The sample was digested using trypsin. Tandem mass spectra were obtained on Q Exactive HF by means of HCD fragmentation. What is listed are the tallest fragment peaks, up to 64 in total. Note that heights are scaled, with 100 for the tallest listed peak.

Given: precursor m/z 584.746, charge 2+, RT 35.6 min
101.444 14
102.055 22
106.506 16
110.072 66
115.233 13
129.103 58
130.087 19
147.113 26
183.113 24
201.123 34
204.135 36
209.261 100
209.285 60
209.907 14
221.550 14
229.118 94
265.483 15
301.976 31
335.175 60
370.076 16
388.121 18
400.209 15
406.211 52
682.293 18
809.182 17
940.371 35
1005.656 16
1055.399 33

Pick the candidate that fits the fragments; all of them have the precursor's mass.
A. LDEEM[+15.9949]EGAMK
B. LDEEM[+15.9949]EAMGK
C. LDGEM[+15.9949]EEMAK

Which one? B, LDEEM[+15.9949]EAMGK.

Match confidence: 99%
Matched peaks: 102.055 [E immonium], 129.103 [y1-H2O], 130.087 [y1-NH3], 147.113 [y1], 201.123 [a2], 204.135 [y2], 229.118 [b2], 335.175 [y3], 406.211 [y4], 682.293 [y6], 940.371 [y8], 1055.399 [y9]